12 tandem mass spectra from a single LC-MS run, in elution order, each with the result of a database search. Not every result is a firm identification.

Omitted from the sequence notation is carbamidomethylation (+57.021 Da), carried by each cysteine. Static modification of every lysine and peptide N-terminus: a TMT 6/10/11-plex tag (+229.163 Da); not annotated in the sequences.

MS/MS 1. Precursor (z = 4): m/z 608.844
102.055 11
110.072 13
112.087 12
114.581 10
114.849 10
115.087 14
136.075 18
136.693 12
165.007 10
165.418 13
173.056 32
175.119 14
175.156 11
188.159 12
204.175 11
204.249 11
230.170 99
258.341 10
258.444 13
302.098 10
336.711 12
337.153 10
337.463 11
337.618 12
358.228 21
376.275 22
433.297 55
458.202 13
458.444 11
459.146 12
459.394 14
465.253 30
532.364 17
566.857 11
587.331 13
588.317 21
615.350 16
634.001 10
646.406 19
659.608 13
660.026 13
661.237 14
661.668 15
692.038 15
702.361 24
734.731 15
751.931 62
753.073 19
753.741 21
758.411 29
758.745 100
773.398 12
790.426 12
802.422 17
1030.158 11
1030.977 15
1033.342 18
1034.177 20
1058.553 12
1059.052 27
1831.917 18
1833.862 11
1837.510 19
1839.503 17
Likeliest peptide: QTENARPSGEKENVGK via the M+1 peak [99%]
Labelled peaks:
| m/z | ion |
|---|---|
| 376.28 | y1 |
| 433.30 | y2 |
| 532.36 | y3 |
| 646.41 | y4 |
| 566.86 | y6^2+ |
| 751.93 | y10^2+ |
| 615.35 | y13^3+ |
| 358.23 | b1 |
| 588.32 | b3 |
| 702.36 | b4 |
| 773.40 | b5 |
| 465.25 | b6^2+ |
| 634.00 | b13^3+ |
| 102.06 | E immonium |
| 112.09 | R-17 immonium |
| 230.17 | tag ion |

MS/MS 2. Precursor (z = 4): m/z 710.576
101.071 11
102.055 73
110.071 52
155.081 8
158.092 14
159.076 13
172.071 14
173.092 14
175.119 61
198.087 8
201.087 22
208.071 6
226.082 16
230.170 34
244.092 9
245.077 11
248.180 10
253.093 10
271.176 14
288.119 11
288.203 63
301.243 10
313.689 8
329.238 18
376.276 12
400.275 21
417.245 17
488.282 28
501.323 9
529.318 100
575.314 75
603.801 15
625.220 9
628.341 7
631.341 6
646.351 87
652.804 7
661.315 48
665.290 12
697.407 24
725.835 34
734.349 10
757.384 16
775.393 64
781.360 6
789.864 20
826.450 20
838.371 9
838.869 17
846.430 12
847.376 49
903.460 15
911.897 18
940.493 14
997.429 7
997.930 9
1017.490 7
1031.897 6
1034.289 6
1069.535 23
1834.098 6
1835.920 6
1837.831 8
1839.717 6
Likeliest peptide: VAEPAENEHDEQDENGAEASAELR [99%]
Labelled peaks:
| m/z | ion |
|---|---|
| 175.12 | y1 |
| 288.20 | y2 |
| 417.25 | y3 |
| 488.28 | y4 |
| 575.31 | y5 |
| 646.35 | y6 |
| 775.39 | y7 |
| 846.43 | y8 |
| 903.46 | y9 |
| 1017.49 | y10 |
| 329.24 | b1 |
| 400.28 | b2 |
| 529.32 | b3 |
| 697.41 | b5 |
| 826.45 | b6 |
| 940.49 | b7 |
| 1069.54 | b8 |
| 603.80 | b9^2+ |
| 661.32 | b10^2+ |
| 725.84 | b11^2+ |
| 789.86 | b12^2+ |
| 847.38 | b13^2+ |
| 911.90 | b14^2+ |
| 997.43 | b16^2+ |
| 158.09 | y1-17 |
| 271.18 | y2-17 |
| 628.34 | y6-18 |
| 757.38 | y7-18 |
| 652.80 | b10-17^2+ |
| 838.37 | b13-18^2+ |
| 838.87 | b13-17^2+ |
| 301.24 | a1 |
| 501.32 | a3 |
| 159.08 | internal-AS |
| 172.07 | internal-NG |
| 173.09 | internal-AE-28 |
| 201.09 | internal-AE |
| 226.08 | internal-EN-18 |
| 244.09 | internal-EN |
| 245.08 | internal-DE |
| 253.09 | internal-HD |
| 288.12 | internal-EAS |
| 101.07 | Q immonium |
| 102.06 | E immonium |
| 110.07 | H immonium |
| 230.17 | tag ion |
| 997.93 | b16^2+ isotope |

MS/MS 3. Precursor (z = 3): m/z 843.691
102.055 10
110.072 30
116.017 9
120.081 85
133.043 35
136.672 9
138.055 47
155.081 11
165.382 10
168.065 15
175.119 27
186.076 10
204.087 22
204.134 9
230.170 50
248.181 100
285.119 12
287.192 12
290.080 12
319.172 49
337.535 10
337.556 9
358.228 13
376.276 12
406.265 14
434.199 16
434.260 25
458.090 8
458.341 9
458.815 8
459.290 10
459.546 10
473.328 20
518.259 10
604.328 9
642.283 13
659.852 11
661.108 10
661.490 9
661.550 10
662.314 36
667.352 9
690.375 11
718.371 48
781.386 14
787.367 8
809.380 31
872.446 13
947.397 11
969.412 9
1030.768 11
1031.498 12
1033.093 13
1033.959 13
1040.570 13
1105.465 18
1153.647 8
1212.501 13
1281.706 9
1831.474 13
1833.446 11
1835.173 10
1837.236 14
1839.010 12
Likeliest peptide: QCSGFCENFGTCQM[Oxidation]AADGSR via the M+1 peak [80%]
Labelled peaks:
| m/z | ion |
|---|---|
| 175.12 | y1 |
| 319.17 | y3 |
| 434.20 | y4 |
| 358.23 | b1 |
| 518.26 | b2 |
| 662.31 | b4 |
| 809.38 | b5 |
| 969.41 | b6 |
| 1212.50 | b8 |
| 787.37 | y8-64 |
| 947.40 | y9-64 |
| 1105.47 | y11-64 |
| 781.39 | a5 |
| 102.06 | E immonium |
| 120.08 | F immonium |
| 133.04 | C(cam) immonium |
| 230.17 | tag ion |

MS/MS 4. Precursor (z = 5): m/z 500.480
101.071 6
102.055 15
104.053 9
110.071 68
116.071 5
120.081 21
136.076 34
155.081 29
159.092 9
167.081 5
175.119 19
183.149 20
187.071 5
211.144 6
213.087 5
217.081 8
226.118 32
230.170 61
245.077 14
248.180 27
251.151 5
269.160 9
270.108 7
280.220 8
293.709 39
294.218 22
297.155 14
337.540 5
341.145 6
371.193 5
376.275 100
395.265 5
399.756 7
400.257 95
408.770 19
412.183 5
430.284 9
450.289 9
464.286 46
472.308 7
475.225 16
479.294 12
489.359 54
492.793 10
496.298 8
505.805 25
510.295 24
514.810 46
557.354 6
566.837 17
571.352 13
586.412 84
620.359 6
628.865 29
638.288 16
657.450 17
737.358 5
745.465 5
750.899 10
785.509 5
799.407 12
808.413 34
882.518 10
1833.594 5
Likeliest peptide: KPDQTLDEDDPGAAPLK via the M+1 peak [99%]
Labelled peaks:
| m/z | ion |
|---|---|
| 376.28 | y1 |
| 489.36 | y2 |
| 586.41 | y3 |
| 293.71 | y3^2+ |
| 657.45 | y4 |
| 785.51 | y6 |
| 294.22 | b1^2+ |
| 400.26 | b3^2+ |
| 464.29 | b4^2+ |
| 514.81 | b5^2+ |
| 571.35 | b6^2+ |
| 628.87 | b7^2+ |
| 750.90 | b9^2+ |
| 808.41 | b10^2+ |
| 505.81 | b5-18^2+ |
| 799.41 | b10-18^2+ |
| 155.08 | internal-PG |
| 183.15 | internal-PL-28 |
| 211.14 | internal-PL |
| 213.09 | internal-PD |
| 217.08 | internal-DE-28 |
| 226.12 | internal-PGA |
| 245.08 | internal-DE |
| 270.11 | internal-DPG |
| 297.16 | internal-PGAA |
| 341.15 | internal-PDQ |
| 101.07 | Q immonium |
| 102.06 | E immonium |
| 230.17 | tag ion |

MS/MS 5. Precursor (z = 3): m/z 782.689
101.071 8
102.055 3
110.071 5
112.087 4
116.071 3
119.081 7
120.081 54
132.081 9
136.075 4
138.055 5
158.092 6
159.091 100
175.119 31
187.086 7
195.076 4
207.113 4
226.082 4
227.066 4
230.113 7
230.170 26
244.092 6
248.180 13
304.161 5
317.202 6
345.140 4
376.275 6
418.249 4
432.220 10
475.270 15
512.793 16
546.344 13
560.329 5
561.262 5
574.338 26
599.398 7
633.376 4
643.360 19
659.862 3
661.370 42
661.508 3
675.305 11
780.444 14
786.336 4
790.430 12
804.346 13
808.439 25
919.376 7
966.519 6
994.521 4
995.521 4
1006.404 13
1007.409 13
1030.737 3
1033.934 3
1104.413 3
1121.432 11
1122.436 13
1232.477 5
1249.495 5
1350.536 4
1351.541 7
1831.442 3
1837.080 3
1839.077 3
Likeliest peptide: STGVSFWTQDSDENEQER via the M+2 peak [99%]
Labelled peaks:
| m/z | ion |
|---|---|
| 175.12 | y1 |
| 304.16 | y2 |
| 432.22 | y3 |
| 561.26 | y4 |
| 675.31 | y5 |
| 804.35 | y6 |
| 919.38 | y7 |
| 1006.40 | y8 |
| 1121.43 | y9 |
| 1249.50 | y10 |
| 1350.54 | y11 |
| 317.20 | b1 |
| 418.25 | b2 |
| 475.27 | b3 |
| 574.34 | b4 |
| 661.37 | b5 |
| 808.44 | b6 |
| 994.52 | b7 |
| 158.09 | y1-17 |
| 786.34 | y6-18 |
| 1104.41 | y9-17 |
| 643.36 | b5-18 |
| 790.43 | b6-18 |
| 546.34 | a4 |
| 633.38 | a5 |
| 780.44 | a6 |
| 966.52 | a7 |
| 230.11 | internal-TQ |
| 244.09 | internal-QD |
| 345.14 | internal-TQD |
| 101.07 | Q immonium |
| 102.06 | E immonium |
| 112.09 | R-17 immonium |
| 120.08 | F immonium |
| 159.09 | W immonium |
| 230.17 | tag ion |
| 995.52 | b7 isotope |
| 1007.41 | y8 isotope |
| 1122.44 | y9 isotope |
| 1351.54 | y11 isotope |

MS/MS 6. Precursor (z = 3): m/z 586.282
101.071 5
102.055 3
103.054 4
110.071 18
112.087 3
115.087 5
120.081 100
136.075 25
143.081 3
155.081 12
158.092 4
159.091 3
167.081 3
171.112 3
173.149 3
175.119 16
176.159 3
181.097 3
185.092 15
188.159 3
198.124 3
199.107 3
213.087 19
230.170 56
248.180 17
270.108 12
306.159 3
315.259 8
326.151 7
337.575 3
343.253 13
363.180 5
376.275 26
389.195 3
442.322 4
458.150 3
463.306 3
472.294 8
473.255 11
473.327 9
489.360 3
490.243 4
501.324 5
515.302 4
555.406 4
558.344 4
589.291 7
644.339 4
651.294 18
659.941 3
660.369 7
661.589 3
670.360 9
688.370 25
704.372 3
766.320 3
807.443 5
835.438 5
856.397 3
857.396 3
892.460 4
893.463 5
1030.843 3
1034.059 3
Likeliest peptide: LEDTFGPDPTM[Oxidation]MR via the M+2 peak [75%]; alternatively LEDTFGPDP[Oxidation]TMMR via the M+2 peak [15%]; alternatively LEDTFGPDPTMM[Oxidation]R via the M+2 peak [5%]
Labelled peaks, taking the likeliest candidate:
| m/z | ion |
|---|---|
| 175.12 | y1 |
| 306.16 | y2 |
| 651.29 | y5 |
| 326.15 | y5^2+ |
| 766.32 | y6 |
| 343.25 | b1 |
| 472.29 | b2 |
| 688.37 | b4 |
| 835.44 | b5 |
| 892.46 | b6 |
| 158.09 | y1-17 |
| 389.20 | y3-64 |
| 490.24 | y4-64 |
| 856.40 | y8-64 |
| 670.36 | b4-18 |
| 315.26 | a1 |
| 807.44 | a5 |
| 270.11 | internal-GPD |
| 102.06 | E immonium |
| 112.09 | R-17 immonium |
| 120.08 | F immonium |
| 230.17 | tag ion |
| 857.40 | y8-64 isotope |
| 893.46 | b6 isotope |

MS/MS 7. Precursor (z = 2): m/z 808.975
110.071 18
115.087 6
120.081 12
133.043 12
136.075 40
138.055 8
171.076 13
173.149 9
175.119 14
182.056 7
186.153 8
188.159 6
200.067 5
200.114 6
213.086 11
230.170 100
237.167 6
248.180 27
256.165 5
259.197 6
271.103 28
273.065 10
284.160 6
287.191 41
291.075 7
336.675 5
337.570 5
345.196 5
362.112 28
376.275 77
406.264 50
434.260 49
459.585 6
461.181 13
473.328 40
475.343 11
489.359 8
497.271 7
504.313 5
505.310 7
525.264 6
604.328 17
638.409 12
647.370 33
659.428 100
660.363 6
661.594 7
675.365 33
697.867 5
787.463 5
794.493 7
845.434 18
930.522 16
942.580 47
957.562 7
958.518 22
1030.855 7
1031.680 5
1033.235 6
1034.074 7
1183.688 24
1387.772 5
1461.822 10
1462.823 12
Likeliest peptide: GFP[Oxidation]GAP[Oxidation]GLP[Oxidation]GLK [75%]
Labelled peaks:
| m/z | ion |
|---|---|
| 376.28 | y1 |
| 489.36 | y2 |
| 659.43 | y4 |
| 942.58 | y7 |
| 1183.69 | y10 |
| 287.19 | b1 |
| 434.26 | b2 |
| 604.33 | b4 |
| 675.37 | b5 |
| 845.43 | b7 |
| 958.52 | b8 |
| 259.20 | a1 |
| 406.26 | a2 |
| 647.37 | a5 |
| 930.52 | a8 |
| 171.08 | internal-P[Oxidation]G |
| 284.16 | internal-P[Oxidation]GL |
| 525.26 | internal-P[Oxidation]GAP[Oxidation]GL |
| 120.08 | F immonium |
| 230.17 | tag ion |

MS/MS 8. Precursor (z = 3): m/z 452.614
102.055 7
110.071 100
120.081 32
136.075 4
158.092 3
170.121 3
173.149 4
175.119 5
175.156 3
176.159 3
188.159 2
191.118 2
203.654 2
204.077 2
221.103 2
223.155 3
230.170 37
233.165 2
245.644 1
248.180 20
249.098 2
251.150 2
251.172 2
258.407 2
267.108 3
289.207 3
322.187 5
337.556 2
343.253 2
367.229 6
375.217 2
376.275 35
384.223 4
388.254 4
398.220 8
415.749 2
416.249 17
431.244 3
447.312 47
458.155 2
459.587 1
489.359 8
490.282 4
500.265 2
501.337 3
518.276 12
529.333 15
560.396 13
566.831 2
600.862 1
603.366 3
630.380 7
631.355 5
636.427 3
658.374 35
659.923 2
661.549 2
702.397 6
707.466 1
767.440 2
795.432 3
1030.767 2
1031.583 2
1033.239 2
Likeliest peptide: WLEHIAK via the M+1 peak [99%]
Labelled peaks:
| m/z | ion |
|---|---|
| 376.28 | y1 |
| 447.31 | y2 |
| 560.40 | y3 |
| 416.25 | b1 |
| 529.33 | b2 |
| 658.37 | b3 |
| 795.43 | b4 |
| 398.22 | b4^2+ |
| 490.28 | b6^2+ |
| 388.25 | a1 |
| 501.34 | a2 |
| 630.38 | a3 |
| 767.44 | a4 |
| 223.16 | internal-HI-28 |
| 249.10 | internal-EH-18 |
| 251.15 | internal-HI |
| 267.11 | internal-EH |
| 322.19 | internal-HIA |
| 102.06 | E immonium |
| 110.07 | H immonium |
| 230.17 | tag ion |

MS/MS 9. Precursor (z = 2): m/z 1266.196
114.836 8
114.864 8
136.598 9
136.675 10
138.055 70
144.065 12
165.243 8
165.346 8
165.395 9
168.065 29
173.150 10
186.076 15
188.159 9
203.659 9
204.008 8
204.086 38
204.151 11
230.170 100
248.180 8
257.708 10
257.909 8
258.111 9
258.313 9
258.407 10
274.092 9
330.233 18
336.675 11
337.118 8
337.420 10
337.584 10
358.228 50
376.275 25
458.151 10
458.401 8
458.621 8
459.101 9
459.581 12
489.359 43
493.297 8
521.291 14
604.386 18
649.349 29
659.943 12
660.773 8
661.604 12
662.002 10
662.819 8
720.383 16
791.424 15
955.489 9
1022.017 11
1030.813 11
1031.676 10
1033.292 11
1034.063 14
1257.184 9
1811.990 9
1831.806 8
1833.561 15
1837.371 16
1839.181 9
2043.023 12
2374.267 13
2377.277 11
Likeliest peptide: QYQAAYEQELKDDLK via the M+2 peak [99%]
Labelled peaks:
| m/z | ion |
|---|---|
| 376.28 | y1 |
| 489.36 | y2 |
| 604.39 | y3 |
| 358.23 | b1 |
| 521.29 | b2 |
| 649.35 | b3 |
| 720.38 | b4 |
| 791.42 | b5 |
| 330.23 | a1 |
| 493.30 | a2 |
| 230.17 | tag ion |

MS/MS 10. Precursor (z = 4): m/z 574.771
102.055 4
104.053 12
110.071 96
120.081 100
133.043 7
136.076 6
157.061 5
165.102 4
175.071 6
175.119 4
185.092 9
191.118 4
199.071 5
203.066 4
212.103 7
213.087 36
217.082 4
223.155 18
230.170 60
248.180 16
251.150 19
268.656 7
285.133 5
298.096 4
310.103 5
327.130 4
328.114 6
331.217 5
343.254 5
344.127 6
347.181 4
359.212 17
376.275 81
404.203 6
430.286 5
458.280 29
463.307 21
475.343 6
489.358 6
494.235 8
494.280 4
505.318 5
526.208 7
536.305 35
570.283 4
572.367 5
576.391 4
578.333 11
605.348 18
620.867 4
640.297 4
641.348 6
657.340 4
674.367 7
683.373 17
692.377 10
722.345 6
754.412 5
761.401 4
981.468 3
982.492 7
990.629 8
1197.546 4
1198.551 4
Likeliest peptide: EVFSSSDTDPDMAFCK via the M+2 peak [90%]
Labelled peaks:
| m/z | ion |
|---|---|
| 376.28 | y1 |
| 536.31 | y2 |
| 268.66 | y2^2+ |
| 683.37 | y3 |
| 754.41 | y4 |
| 359.21 | b1 |
| 458.28 | b2 |
| 605.35 | b3 |
| 692.38 | b4 |
| 981.47 | b7 |
| 1197.55 | b9 |
| 674.37 | b4-18 |
| 761.40 | b5-18 |
| 331.22 | a1 |
| 430.29 | a2 |
| 157.06 | internal-SS-18 |
| 175.07 | internal-SS |
| 185.09 | internal-DP-28 |
| 199.07 | internal-DT-18 |
| 203.07 | internal-SD |
| 213.09 | internal-DP |
| 217.08 | internal-DT |
| 328.11 | internal-DPD |
| 344.13 | internal-PDM |
| 102.06 | E immonium |
| 104.05 | M immonium |
| 120.08 | F immonium |
| 133.04 | C(cam) immonium |
| 230.17 | tag ion |
| 1198.55 | b9 isotope |

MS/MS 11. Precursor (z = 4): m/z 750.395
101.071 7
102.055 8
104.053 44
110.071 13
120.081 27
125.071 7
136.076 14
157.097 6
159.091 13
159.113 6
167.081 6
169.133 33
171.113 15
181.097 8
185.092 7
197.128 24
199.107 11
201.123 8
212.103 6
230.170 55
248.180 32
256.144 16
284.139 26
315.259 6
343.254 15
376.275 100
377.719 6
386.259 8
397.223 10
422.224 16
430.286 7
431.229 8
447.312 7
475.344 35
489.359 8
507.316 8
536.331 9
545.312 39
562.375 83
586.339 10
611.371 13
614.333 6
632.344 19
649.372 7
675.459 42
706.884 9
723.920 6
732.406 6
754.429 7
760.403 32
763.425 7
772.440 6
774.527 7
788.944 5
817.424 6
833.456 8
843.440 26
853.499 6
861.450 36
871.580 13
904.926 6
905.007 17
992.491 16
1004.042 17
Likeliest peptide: LSDSQTMPTPWLAEMTSPVISVK with a sodium ion in place of a proton (+21.982 Da) (unlocalised) [90%]
Labelled peaks:
| m/z | ion |
|---|---|
| 376.28 | y1 |
| 475.34 | y2 |
| 562.38 | y3 |
| 675.46 | y4 |
| 774.53 | y5 |
| 871.58 | y6 |
| 706.88 | y11^2+ |
| 763.43 | y12^2+ |
| 1004.04 | y16^2+ |
| 343.25 | b1 |
| 430.29 | b2 |
| 545.31 | b3 |
| 632.34 | b4 |
| 760.40 | b5 |
| 861.45 | b6 |
| 992.49 | b7 |
| 614.33 | b4-18 |
| 843.44 | b6-18 |
| 315.26 | a1 |
| 732.41 | a5 |
| 833.46 | a6 |
| 157.10 | internal-SP-28 |
| 167.08 | internal-SP-18 |
| 169.13 | internal-PV-28 |
| 171.11 | internal-PT-28 |
| 181.10 | internal-PT-18 |
| 185.09 | internal-SP |
| 197.13 | internal-PV |
| 199.11 | internal-PT |
| 201.12 | internal-IS |
| 256.14 | internal-PW-28 |
| 284.14 | internal-PW |
| 397.22 | internal-PWL |
| 101.07 | Q immonium |
| 104.05 | M immonium |
| 159.09 | W immonium |
| 230.17 | tag ion |

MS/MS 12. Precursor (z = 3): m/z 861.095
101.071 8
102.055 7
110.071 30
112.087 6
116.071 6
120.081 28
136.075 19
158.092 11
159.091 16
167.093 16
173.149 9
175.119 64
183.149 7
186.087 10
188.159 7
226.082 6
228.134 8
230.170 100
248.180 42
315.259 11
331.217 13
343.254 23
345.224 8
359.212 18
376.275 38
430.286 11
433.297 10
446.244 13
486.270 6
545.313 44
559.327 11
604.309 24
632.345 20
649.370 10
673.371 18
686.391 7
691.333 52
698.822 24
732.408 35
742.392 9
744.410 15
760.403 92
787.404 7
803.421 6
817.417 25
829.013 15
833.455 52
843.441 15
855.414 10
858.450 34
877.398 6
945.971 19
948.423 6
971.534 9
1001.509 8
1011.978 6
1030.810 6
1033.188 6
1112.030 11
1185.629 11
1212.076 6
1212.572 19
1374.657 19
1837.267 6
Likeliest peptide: ESLNANIVDAINQAADCWGIR with a sodium ion in place of a proton (+21.982 Da); the site is not settled [90%]
Labelled peaks:
| m/z | ion |
|---|---|
| 175.12 | y1 |
| 345.22 | y3 |
| 691.33 | y5 |
| 877.40 | y7 |
| 1374.66 | y12 |
| 1011.98 | y18^2+ |
| 1112.03 | y20^2+ |
| 359.21 | b1 |
| 446.24 | b2 |
| 559.33 | b3 |
| 673.37 | b4 |
| 744.41 | b5 |
| 858.45 | b6 |
| 971.53 | b7 |
| 158.09 | y1-17 |
| 331.22 | a1 |
| 855.41 | precursor-17^3+ |
| 101.07 | Q immonium |
| 102.06 | E immonium |
| 112.09 | R-17 immonium |
| 159.09 | W immonium |
| 230.17 | tag ion |

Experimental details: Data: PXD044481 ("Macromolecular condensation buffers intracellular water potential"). This sample is of Mus musculus origin. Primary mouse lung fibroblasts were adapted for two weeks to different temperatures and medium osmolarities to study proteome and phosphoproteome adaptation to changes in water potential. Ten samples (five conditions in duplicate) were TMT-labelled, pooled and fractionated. Sample conditions: material: primary lung fibroblasts; tmt channels: control, hypoosmotic, hyperosmotic, low temperature, high temperature (duplicates) mixed in one run. The protein sample was treated with trypsin for digestion. Instrument: Q Exactive; fragmentation: HCD.